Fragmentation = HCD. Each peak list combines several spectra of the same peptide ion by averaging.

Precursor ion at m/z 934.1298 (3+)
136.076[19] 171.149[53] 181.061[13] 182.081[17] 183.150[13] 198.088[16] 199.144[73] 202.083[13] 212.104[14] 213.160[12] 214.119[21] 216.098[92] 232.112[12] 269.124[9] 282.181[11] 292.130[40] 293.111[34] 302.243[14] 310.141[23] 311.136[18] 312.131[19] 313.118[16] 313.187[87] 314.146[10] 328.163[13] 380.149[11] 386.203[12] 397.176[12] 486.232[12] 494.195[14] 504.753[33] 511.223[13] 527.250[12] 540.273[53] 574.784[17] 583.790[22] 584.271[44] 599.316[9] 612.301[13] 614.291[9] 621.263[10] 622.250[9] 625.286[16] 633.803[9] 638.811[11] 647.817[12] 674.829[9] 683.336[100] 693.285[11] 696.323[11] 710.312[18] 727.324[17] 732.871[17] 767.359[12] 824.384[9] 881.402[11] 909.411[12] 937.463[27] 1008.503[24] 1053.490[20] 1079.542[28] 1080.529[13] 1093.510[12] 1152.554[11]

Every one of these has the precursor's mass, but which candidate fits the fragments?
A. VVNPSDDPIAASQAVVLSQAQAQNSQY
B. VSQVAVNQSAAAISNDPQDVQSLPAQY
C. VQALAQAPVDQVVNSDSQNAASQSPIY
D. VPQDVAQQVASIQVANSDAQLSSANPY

Pick A, VVNPSDDPIAASQAVVLSQAQAQNSQY. The counts of b and y ions that match are 14 for A, 2 for B, 1 for C and 2 for D.

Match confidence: very strong
Peak annotations: y(1) = 182.081, y(2) = 310.141, y(3) = 397.176, y(4) = 511.223, y(6) = 710.312, y(8) = 909.411, b(2) = 199.144, b(3) = 313.187, b(6) = 612.301, b(7) = 727.324, b(8) = 824.384, b(9) = 937.463, b(10) = 1008.503, b(11) = 1079.542, y(2)-H2O = 292.130, y(2)-NH3 = 293.111, y(3)-NH3 = 380.149, y(4)-NH3 = 494.195, y(5)-H2O = 621.263, y(5)-NH3 = 622.250, y(6)-NH3 = 693.285, a(2) = 171.149, int. PIA = 282.181, int. AQN = 314.146, int. QAQ = 328.163, int. SQAV = 386.203, int. PSDDPI = 625.286, Imm-Y = 136.076, b(11) isotope = 1080.529